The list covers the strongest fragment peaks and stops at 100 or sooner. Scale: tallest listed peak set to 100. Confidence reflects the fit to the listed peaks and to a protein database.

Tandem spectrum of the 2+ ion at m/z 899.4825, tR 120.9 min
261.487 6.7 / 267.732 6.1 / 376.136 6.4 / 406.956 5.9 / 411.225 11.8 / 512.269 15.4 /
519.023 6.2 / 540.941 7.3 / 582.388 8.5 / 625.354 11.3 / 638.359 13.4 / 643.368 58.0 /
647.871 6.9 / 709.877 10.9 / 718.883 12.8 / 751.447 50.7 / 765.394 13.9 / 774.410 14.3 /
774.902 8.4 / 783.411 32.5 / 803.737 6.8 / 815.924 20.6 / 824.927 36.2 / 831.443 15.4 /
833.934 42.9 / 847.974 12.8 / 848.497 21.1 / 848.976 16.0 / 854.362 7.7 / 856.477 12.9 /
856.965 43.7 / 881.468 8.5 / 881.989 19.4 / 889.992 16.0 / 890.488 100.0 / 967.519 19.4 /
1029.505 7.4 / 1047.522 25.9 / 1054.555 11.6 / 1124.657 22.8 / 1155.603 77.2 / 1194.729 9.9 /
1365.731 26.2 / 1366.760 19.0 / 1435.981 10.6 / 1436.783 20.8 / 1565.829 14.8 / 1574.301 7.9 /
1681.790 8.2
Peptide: RIDGPVISESTPIAETI (confidence 0.99)
Elemental formula: C78H132N20O28 | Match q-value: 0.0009 | Source protein: Lamina-associated polypeptide 2, isoforms beta/gamma (TMPO, P42167) | Residues: 269-285 | Protein's organism: Homo sapiens | Neutral mass: 1796.950 Da | Stretches of unproven order: R1-V6, S8-E9, P12-I13
Annotated peaks: 411.225 -> b(8)-17^2 | 512.269 -> int PIAET | 625.354 -> y(6)-18 | 638.359 -> b(6) | 643.368 -> y(6) | 709.877 -> b(14)-18^2 | 718.883 -> b(14)^2 | 751.447 -> b(7) | 774.410 -> b(15)-18^2 | 774.902 -> b(15)-17^2 | 783.411 -> b(15)^2 | 824.927 -> b(16)-18^2 | 831.443 -> y(8) | 833.934 -> b(16)^2 | 890.488 -> prec-18^2 | 967.519 -> b(9) | 1029.505 -> y(10)-18 | 1047.522 -> y(10) | 1054.555 -> b(10) | 1155.603 -> b(11) | 1365.731 -> b(13) | 1436.783 -> b(14) | 1565.829 -> b(15)

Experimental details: Sample origin: Homo sapiens. Sample details: material: peripheral blood mononuclear cells; clinical group: acute myeloid leukemia; extract: HLA-bound peptides (immunoprecipitation). There was no protease digestion in this experiment. The experiment used CID for fragmentation.